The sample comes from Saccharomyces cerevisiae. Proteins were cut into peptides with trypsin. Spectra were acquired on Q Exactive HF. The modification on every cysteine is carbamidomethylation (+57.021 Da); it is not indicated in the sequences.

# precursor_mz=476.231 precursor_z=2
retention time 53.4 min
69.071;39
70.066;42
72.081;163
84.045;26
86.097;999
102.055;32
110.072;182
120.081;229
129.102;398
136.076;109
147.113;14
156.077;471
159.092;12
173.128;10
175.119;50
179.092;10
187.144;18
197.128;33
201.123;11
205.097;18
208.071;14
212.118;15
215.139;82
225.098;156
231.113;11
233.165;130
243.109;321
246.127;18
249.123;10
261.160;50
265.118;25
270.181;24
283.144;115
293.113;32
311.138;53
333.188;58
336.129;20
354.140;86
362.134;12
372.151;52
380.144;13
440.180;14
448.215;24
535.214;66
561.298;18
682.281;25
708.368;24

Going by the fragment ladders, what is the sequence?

The precursor sits at m/z 476.231 with charge 2+, so the neutral mass is 950.447 Da.

Beginning at water plus a proton (19.018), read the y ions from the C-terminus:
y1 156.077: +137.059 = H
y2 243.109: +87.032 = S
y3 372.151: +129.042 = E
y4 535.214: +163.063 = Y
y5 682.281: +147.067 = F
Step from the last y ion to MH+: 269.17 = a gap, perhaps L/I + R

The steps fix (269.17 Da)FYESH, where a mass stands for residues that they leave open.

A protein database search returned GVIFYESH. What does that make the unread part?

- GVI: calculated 269.174, observed 269.17
Total: 950.450 Da calculated, 950.447 Da from the precursor.

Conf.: 0.98
Peak assignments: 72.081 is Imm-V, 84.045 is Imm-E-H2O, 86.097 is Imm-L/I, 102.055 is Imm-E, 110.072 is Imm-H, 120.081 is Imm-F, 129.102 is a2, 136.076 is Imm-Y, 156.077 is y1, 225.098 is y2-H2O, 233.165 is internal-IF-CO, 243.109 is y2, 261.160 is internal-IF, 265.118 is internal-YE-CO, 270.181 is b3, 283.144 is internal-FY-CO, 293.113 is internal-YE, 311.138 is internal-FY, 354.140 is y3-H2O, 362.134 is internal-YES-H2O, 372.151 is y3, 380.144 is internal-YES, 440.180 is internal-FYE, 535.214 is y4, 682.281 is y5